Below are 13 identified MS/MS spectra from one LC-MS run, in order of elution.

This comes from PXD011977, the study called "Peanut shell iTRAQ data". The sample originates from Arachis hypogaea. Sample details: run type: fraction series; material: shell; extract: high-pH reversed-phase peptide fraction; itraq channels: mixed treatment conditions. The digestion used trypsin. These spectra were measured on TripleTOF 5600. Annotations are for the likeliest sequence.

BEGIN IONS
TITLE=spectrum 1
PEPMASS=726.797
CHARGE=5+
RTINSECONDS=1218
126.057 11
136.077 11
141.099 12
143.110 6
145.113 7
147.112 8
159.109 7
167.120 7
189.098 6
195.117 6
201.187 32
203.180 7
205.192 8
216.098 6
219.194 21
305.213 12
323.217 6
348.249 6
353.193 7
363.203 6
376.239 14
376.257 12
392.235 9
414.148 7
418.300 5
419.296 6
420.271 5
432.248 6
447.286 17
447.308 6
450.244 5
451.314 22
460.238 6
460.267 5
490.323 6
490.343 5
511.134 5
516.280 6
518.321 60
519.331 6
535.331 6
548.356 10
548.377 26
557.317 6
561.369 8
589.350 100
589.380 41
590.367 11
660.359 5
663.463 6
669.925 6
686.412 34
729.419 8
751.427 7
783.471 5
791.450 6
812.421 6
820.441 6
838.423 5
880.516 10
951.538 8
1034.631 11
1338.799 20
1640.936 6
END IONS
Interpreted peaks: 451.314 is y1 +K[iTRAQ8plex]; 548.377 is y2 +P; 1338.799 is y7; 669.925 is y7++; 1640.936 is y10 +SSQ; 820.441 is y18+++; 376.257 is b1 +[iTRAQ8plex]-A; 447.286 is b2 +A; 518.321 is b3 +A; 589.350 is b4 +A; 686.412 is b5 +P; 783.471 is b6 +P; 880.516 is b7 +P; 348.249 is a1; 419.296 is a2; 490.323 is a3; 216.098 is internal SQ; 363.203 is internal APPP; 516.280 is internal PASLF; 791.450 is internal PSSSK[iTRAQ8plex]; 305.213 is cleaved tag
Likeliest peptide: [iTRAQ8plex]-AAAAPPPPPPPASLFSSESSQPSSSK[iTRAQ8plex]PK[iTRAQ8plex], probability 0.90
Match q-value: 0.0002 | Residues whose order the peaks leave open: P11-E18, S19-Q21, P22-K26

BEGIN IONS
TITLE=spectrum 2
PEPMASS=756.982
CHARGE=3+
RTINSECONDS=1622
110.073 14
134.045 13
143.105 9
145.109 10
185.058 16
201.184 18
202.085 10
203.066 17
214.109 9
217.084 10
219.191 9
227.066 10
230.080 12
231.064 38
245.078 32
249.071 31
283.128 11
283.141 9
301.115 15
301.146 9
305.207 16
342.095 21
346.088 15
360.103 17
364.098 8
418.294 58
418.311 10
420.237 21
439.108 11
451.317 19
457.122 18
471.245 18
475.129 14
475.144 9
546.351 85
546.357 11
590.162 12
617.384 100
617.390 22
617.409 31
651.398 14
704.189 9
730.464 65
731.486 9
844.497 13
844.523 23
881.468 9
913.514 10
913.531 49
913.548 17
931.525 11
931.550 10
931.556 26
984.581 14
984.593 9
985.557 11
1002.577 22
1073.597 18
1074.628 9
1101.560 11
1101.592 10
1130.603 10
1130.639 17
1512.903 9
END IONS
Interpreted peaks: 134.045 is y1 +D; 249.071 is y2 +D; 364.098 is y3 +D; 418.294 is b1 +[iTRAQ8plex]-L; 546.357 is b2 +Q; 617.390 is b3 +A; 730.464 is b4 +L; 844.523 is b5 +N; 931.550 is b6 +S; 1002.577 is b7 +A; 1130.639 is b9 +AG; 231.064 is y2-H2O; 346.088 is y3-H2O; 475.129 is y4-H2O; 590.162 is y5-H2O; 913.548 is b6-H2O; 984.581 is b7-H2O; 985.557 is b7-NH3; 301.115 is internal AGGD; 342.095 is internal DED-H2O; 360.103 is internal DED
Likeliest peptide: [iTRAQ8plex]-LQALNSAAGGDEDDDEDDD, probability 0.99
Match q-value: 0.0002 | Residues whose order the peaks leave open: A8-G9, G10-E16

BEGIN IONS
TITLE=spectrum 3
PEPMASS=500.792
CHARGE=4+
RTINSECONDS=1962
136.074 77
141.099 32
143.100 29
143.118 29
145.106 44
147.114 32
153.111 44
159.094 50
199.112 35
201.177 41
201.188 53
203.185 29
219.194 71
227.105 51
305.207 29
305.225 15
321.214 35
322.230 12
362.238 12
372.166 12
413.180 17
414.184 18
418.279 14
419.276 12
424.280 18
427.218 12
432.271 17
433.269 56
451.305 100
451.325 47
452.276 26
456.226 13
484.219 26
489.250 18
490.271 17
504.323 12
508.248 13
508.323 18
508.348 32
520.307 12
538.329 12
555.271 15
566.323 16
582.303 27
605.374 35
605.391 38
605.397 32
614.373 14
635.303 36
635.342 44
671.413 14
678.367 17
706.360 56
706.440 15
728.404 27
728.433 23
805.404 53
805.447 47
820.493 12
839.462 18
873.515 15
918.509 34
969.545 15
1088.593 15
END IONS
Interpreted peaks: 451.325 is y1 +K[iTRAQ8plex]; 614.373 is y2 +Y; 671.413 is y3 +G; 728.433 is y4 +G; 433.269 is b1 +[iTRAQ8plex]-Q; 520.307 is b2 +S; 635.342 is b3 +D; 706.360 is b4 +A; 805.447 is b5 +V; 918.509 is b6 +L; 136.074 is immonium Y
Likeliest peptide: [iTRAQ8plex]-QSDAVLLGAIGGYK[iTRAQ8plex], probability 0.99
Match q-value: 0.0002 | Residues whose order the peaks leave open: L7-I10

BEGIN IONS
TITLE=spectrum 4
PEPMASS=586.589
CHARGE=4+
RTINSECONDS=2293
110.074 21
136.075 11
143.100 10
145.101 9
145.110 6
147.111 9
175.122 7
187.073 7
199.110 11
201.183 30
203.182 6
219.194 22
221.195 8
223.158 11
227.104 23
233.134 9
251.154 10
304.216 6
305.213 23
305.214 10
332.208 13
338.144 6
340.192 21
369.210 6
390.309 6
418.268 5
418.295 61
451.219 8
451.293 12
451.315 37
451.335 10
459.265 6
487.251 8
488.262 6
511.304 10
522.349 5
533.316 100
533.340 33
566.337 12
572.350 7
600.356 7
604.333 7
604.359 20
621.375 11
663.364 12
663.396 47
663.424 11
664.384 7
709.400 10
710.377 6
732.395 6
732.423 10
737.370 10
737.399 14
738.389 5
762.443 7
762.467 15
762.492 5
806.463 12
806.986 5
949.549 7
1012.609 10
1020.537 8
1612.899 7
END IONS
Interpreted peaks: 451.315 is y1 +K[iTRAQ8plex]; 566.337 is y2 +D; 663.396 is y3 +P; 332.208 is y3++; 762.467 is y4 +V; 1012.609 is y6 +HI; 806.463 is y11++; 418.295 is b1 +[iTRAQ8plex]-L; 533.316 is b2 +D; 604.359 is b3 +A; 732.423 is b4 +Q; 390.309 is a1; 227.104 is internal PE; 487.251 is internal PELF; 511.304 is internal LFIH; 737.399 is internal PELFIH; 110.074 is immonium H; 305.213 is cleaved tag
Likeliest peptide: [iTRAQ8plex]-LDAQPELFIHIVPDK[iTRAQ8plex], probability 0.99
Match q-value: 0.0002 | Residues whose order the peaks leave open: P5-I9, H10-I11

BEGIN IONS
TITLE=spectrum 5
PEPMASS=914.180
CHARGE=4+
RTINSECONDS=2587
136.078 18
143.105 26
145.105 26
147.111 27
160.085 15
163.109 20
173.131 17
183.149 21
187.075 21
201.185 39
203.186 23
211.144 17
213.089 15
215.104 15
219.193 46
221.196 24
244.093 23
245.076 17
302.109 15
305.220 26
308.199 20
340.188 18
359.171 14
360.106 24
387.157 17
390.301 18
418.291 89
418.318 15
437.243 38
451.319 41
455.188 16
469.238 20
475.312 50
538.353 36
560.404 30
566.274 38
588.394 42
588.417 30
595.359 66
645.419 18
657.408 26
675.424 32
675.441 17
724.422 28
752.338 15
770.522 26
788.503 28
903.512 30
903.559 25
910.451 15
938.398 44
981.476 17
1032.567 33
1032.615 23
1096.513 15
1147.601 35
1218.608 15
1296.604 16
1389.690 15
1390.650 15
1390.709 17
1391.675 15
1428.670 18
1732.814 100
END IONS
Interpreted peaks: 451.319 is y1 +K[iTRAQ8plex]; 538.353 is y2 +S; 595.359 is y3 +G; 724.422 is y4 +E; 1296.604 is y10; 1732.814 is y14; 418.291 is b1 +[iTRAQ8plex]-L; 475.312 is b2 +G; 588.394 is b3 +L; 675.441 is b4 +S; 788.503 is b5 +I; 903.559 is b6 +D; 1032.567 is b7 +E; 1147.601 is b8 +D; 1390.709 is b11 +AGD; 657.408 is b4-H2O; 770.522 is b5-H2O; 390.301 is a1; 560.404 is a3; 244.093 is internal DAG; 566.274 is internal PPLEE
Likeliest peptide: [iTRAQ8plex]-LGLSIDEDAGDVDADMPPLEEADADAEGSK[iTRAQ8plex], probability 0.90
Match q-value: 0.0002 | Residues whose order the peaks leave open: A9-D11, V12-M16, P17-E20, E21-A26

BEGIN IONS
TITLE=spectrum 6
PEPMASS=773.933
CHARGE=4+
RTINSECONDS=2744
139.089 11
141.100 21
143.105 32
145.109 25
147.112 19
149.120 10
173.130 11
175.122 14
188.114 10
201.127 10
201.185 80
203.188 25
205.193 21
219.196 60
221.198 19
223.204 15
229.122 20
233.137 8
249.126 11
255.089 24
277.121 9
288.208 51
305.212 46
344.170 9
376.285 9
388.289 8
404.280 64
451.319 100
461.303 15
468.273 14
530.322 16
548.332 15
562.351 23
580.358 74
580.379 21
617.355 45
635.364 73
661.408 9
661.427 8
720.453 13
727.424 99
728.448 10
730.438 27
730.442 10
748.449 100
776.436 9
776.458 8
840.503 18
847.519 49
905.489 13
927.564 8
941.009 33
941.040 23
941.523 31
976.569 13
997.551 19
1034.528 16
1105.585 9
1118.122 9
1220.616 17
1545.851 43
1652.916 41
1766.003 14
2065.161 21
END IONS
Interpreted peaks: 451.319 is y1 +K[iTRAQ8plex]; 580.358 is y2 +E; 727.424 is y3 +F; 840.503 is y4 +L; 404.280 is b1 +[iTRAQ8plex]-V; 461.303 is b2 +G; 548.332 is b3 +S; 635.364 is b4 +S; 748.449 is b5 +L; 847.519 is b6 +V; 976.569 is b7 +E; 1105.585 is b8 +E; 1220.616 is b9 +D; 1652.916 is b10 +K[iTRAQ8plex]; 1766.003 is b11 +L; 941.040 is b12++ +D; 997.551 is b13++ +L; 2065.161 is b14 +A; 562.351 is y2-H2O; 530.322 is b3-H2O; 617.355 is b4-H2O; 730.442 is b5-H2O; 1118.122 is b16-H2O++; 376.285 is a1; 720.453 is a5; 305.212 is cleaved tag
Likeliest peptide: [iTRAQ8plex]-VGSSLVEEDK[iTRAQ8plex]LDLATSLFEK[iTRAQ8plex], probability 0.99
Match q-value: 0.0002 | Residues whose order the peaks leave open: T15-S16

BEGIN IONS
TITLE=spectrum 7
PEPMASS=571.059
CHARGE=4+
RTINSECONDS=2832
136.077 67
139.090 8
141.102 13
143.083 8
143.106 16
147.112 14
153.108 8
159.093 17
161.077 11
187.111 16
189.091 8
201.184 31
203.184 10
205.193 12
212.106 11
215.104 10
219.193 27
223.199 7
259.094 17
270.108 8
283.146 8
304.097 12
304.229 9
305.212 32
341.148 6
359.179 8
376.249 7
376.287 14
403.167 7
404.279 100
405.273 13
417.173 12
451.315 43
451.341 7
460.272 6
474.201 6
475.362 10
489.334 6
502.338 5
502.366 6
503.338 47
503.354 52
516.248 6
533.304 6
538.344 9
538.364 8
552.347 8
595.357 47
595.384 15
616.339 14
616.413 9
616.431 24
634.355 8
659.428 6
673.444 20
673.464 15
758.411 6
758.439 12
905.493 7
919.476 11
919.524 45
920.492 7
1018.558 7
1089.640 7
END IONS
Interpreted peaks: 451.315 is y1 +K[iTRAQ8plex]; 538.344 is y2 +S; 758.439 is y4 +YG; 905.493 is y5 +F; 404.279 is b1 +[iTRAQ8plex]-V; 503.354 is b2 +V; 616.431 is b3 +I; 673.464 is b4 +G; 919.524 is b6 +MD; 1089.640 is b8 +VA; 376.287 is a1; 475.362 is a2; 304.097 is internal GMD; 403.167 is internal GMDV; 136.077 is immonium Y; 305.212 is cleaved tag
Likeliest peptide: [iTRAQ8plex]-VVIGMDVAASEFYGSK[iTRAQ8plex], probability 0.99
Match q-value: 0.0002 | Residues whose order the peaks leave open: M5-D6, V7-A8, A9-E11, Y13-G14

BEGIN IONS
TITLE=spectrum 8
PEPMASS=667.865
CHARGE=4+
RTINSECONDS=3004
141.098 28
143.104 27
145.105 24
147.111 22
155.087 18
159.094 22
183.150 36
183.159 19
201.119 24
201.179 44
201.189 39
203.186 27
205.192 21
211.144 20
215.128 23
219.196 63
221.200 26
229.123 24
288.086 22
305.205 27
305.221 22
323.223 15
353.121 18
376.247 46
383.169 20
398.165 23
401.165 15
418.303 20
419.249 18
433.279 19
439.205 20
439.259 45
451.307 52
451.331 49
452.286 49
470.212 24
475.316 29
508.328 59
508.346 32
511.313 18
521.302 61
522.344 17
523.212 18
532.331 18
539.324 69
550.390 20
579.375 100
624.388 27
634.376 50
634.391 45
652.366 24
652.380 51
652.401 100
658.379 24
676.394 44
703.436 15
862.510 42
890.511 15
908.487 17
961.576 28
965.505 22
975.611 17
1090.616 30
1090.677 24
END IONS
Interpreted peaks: 550.390 is y2 +VK[iTRAQ8plex]; 376.247 is b1 +[iTRAQ8plex]-A; 475.316 is b2 +V; 532.331 is b3 +G; 676.394 is b5 +GS; 890.511 is b7 +LT; 961.576 is b8 +A; 658.379 is b5-H2O
Likeliest peptide: [iTRAQ8plex]-AVGGSLTAIPGISDMIDDTVK[iTRAQ8plex], probability 0.90
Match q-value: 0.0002 | Residues whose order the peaks leave open: G4-S5, L6-T7, I9-T19, V20-K21

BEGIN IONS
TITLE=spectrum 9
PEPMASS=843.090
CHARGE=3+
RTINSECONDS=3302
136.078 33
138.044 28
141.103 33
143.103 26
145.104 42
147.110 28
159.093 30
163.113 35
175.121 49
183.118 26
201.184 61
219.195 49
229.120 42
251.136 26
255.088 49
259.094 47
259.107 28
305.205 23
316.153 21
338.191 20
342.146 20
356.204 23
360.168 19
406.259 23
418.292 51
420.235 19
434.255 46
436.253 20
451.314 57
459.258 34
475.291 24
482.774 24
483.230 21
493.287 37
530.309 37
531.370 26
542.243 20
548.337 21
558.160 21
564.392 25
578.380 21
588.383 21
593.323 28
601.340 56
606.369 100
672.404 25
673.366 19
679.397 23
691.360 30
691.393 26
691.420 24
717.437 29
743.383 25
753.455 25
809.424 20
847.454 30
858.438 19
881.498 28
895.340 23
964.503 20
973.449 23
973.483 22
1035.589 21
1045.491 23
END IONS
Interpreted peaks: 175.121 is y1 +R; 530.309 is y6; 601.340 is y7 +A; 858.438 is y10 +DAA; 973.483 is y11 +D; 406.259 is b1 +[iTRAQ8plex]-T; 493.287 is b2 +S; 606.369 is b3 +I; 753.455 is b4 +F; 881.498 is b5 +Q; 475.291 is b2-H2O; 1035.589 is b7-H2O; 578.380 is a3
Likeliest peptide: [iTRAQ8plex]-TSIFQTALDTTADDAAAAAAAAR, probability 0.90
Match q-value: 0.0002 | Residues whose order the peaks leave open: T6-A12, D14-A16

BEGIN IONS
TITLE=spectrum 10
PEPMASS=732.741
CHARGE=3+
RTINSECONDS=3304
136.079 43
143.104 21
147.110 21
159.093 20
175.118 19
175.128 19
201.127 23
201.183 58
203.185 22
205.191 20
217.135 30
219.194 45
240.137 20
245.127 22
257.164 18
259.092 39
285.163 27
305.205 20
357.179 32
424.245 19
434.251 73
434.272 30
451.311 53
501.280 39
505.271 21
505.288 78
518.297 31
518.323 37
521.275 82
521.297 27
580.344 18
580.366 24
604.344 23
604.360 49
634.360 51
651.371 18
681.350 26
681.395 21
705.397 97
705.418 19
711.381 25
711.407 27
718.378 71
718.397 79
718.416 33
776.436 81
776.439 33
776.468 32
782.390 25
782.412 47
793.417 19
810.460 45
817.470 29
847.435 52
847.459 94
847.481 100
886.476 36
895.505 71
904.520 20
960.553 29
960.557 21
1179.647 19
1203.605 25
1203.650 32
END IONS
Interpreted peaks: 175.118 is y1 +R; 782.412 is y6; 895.505 is y7 +L; 1179.647 is y10 +GNL; 434.251 is b1 +[iTRAQ8plex]-E; 505.288 is b2 +A; 604.360 is b3 +V; 718.397 is b4 +N; 817.470 is b5 +V; 904.520 is b6 +S; 257.164 is y2-NH3; 501.280 is y4-NH3; 681.395 is y12-H2O++; 886.476 is b6-H2O
Likeliest peptide: [iTRAQ8plex]-EAVNVSLGNLLTYPFVR, probability 0.99
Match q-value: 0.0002 | Residues whose order the peaks leave open: G8-L10, T12-V16
Likely also present: [iTRAQ8plex]-TDLAAAIGADLAVMEK[iTRAQ8plex] (3+, m/z 733.07): 776.439 is b5; 847.481 is b6; 960.557 is b7; 1203.650 is b10

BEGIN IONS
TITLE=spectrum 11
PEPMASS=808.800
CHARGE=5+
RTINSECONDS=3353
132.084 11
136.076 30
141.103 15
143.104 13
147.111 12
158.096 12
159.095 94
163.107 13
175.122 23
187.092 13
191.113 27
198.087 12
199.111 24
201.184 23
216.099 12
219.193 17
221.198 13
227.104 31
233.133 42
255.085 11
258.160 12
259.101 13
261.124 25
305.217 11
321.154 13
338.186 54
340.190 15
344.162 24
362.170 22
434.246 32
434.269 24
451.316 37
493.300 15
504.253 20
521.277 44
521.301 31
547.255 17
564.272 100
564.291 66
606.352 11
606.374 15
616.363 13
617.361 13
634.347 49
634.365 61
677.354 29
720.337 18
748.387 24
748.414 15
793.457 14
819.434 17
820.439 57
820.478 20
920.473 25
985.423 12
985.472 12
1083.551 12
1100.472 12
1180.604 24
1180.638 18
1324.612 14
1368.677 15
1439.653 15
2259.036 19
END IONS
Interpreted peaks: 175.122 is y1 +R; 338.186 is y2 +Y; 564.272 is y4 +PE; 677.354 is y5 +I; 748.387 is y6 +A; 819.434 is y7 +A; 920.473 is y8 +T; 1083.551 is y9 +Y; 1180.604 is y10 +P; 1368.677 is y12 +ST; 434.246 is b1 +[iTRAQ8plex]-E; 521.277 is b2 +S; 634.365 is b3 +L; 820.439 is b4 +W; 321.154 is y2-NH3; 547.255 is y4-NH3; 616.363 is b3-H2O; 493.300 is a2; 606.374 is a3; 362.170 is internal TPY; 136.076 is immonium Y
Likeliest peptide: [iTRAQ8plex]-ESLWPELDQLLRDEDDVNTVSTPYTAAIPEYR, probability 0.90
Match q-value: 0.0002 | Residues whose order the peaks leave open: P5-V20, S21-T22, P29-E30

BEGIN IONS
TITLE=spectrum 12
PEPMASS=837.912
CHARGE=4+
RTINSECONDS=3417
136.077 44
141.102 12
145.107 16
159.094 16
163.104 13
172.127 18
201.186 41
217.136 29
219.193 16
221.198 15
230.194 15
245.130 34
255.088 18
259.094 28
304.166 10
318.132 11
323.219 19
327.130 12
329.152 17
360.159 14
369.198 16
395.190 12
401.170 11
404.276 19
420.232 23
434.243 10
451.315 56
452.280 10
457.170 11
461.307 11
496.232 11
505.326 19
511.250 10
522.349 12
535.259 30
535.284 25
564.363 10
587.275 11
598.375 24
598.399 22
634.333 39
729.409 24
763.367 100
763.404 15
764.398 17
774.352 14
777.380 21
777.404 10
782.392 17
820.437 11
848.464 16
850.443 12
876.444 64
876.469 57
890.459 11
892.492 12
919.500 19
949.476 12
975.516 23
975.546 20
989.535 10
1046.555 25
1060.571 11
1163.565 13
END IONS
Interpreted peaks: 451.315 is y1 +K[iTRAQ8plex]; 598.375 is y2 +F; 729.409 is y3 +M; 892.492 is y4 +Y; 420.232 is b1 +[iTRAQ8plex]-D; 535.259 is b2 +D; 634.333 is b3 +V; 763.367 is b4 +E; 876.469 is b5 +L; 975.516 is b6 +V; 1046.555 is b7 +A; 136.077 is immonium Y
Likeliest peptide: [iTRAQ8plex]-DDVELVAVNDPFINTDYMTYMFK[iTRAQ8plex], probability 0.90
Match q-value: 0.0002 | Residues whose order the peaks leave open: V8-T19

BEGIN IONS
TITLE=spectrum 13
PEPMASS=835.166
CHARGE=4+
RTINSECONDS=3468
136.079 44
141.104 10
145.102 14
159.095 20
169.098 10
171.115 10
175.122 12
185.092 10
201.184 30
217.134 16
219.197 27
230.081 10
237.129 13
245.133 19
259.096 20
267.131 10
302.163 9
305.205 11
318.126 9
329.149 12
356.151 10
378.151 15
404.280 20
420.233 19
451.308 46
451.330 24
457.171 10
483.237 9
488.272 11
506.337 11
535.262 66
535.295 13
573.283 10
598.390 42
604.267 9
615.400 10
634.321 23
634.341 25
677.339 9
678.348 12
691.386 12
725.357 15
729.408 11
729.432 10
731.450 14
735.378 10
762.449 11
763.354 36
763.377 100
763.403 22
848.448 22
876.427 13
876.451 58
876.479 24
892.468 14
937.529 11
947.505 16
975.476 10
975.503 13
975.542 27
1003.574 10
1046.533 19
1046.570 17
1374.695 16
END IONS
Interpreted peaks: 598.390 is y2 +FK[iTRAQ8plex]; 729.432 is y3 +M; 420.233 is b1 +[iTRAQ8plex]-D; 535.262 is b2 +D; 634.341 is b3 +V; 763.377 is b4 +E; 876.451 is b5 +L; 975.542 is b6 +V; 1046.570 is b7 +A; 1374.695 is b10 +VND; 488.272 is y5-H2O++; 136.079 is immonium Y
Likeliest peptide: [iTRAQ8plex]-DDVELVAVNDPFISTDYM[Oxidation]TYMFK[iTRAQ8plex], probability 0.85
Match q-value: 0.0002 | Residues whose order the peaks leave open: V8-D10, P11-Y20, F22-K23